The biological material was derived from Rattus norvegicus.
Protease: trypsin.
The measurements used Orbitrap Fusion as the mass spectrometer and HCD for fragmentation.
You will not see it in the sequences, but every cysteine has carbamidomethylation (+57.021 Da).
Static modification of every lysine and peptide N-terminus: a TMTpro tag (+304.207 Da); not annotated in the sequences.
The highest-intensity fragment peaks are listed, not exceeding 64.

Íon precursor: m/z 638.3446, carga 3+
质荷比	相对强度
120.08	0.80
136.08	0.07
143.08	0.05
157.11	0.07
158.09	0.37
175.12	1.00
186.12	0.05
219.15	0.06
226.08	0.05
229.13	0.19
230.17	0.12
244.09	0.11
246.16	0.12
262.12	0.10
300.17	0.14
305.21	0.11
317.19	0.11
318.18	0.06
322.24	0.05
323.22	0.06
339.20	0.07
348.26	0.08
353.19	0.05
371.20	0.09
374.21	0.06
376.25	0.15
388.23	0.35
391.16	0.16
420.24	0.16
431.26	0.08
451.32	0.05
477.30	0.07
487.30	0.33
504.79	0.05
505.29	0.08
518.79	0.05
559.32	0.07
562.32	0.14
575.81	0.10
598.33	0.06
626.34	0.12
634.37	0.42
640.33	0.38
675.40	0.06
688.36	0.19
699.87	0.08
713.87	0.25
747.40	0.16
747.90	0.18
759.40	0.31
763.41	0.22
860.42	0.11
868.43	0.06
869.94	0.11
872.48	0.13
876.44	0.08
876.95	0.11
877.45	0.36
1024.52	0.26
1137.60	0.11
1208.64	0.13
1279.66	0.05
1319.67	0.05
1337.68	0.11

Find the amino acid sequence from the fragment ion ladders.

Converting the precursor at m/z 638.3446 (3+) to neutral mass gives 1912.012 Da.

The y series goes from the C-terminus, and its starting value is water plus a proton (19.018):
y1 175.12: +156.10 = R
y2 246.16: +71.04 = A
y3 317.19: +71.03 = A
y4 388.23: +71.04 = A
y5 487.30: +99.07 = V
y6 634.37: +147.07 = F
y7 763.41: +129.04 = E
y8 877.45: +114.04 = N
y9 1024.52: +147.07 = F
y10 1137.60: +113.08 = L/I
y11 1208.64: +71.04 = A
y12 1337.68: +129.04 = E
Intact peptide (MH+) less the final y ion: 575.34 = maybe D + R, after taking off the terminal +304.21; order not shown

From a start of one proton (1.007), the b ions read from the N-terminal end:
b1 420.24: +419.23 = D with the terminal +304.21
b? 1279.66: +859.42 = an unassigned stretch

Given the precursor mass, the b ion at 420.24 and the y ion at 1337.68 break bonds that are 156.11 apart: R

Matched peptide: DREALFNEFVAAAR. Calculated mass: 1912.013 Da. The masses do not tell L from I, so that choice is not read from the ladders.

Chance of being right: 99%
Identified fragments: 120.08 -> imm F, 143.08 -> AA internal, 157.11 -> y1-H2O, 158.09 -> y1-NH3, 175.12 -> y1, 226.08 -> NE-H2O internal, 229.13 -> y2-NH3, 244.09 -> NE internal, 246.16 -> y2, 262.12 -> FN internal, 300.17 -> y3-NH3, 305.21 -> intact tag, 317.19 -> y3, 318.18 -> FVA internal, 353.19 -> b3++, 371.20 -> y4-NH3, 388.23 -> y4, 391.16 -> FNE internal, 420.24 -> b1, 487.30 -> y5, 518.79 -> b6++, 559.32 -> b2-NH3, 575.81 -> b7++, 634.37 -> y6, 640.33 -> b8++, 688.36 -> b3-NH3, 713.87 -> b9++, 747.40 -> y13++, 747.90 -> y13++ isotope, 759.40 -> b4-NH3, 763.41 -> y7, 860.42 -> y8-NH3, 872.48 -> b5-NH3, 877.45 -> y8, 1024.52 -> y9, 1137.60 -> y10, 1208.64 -> y11, 1279.66 -> b8, 1319.67 -> y12-H2O, 1337.68 -> y12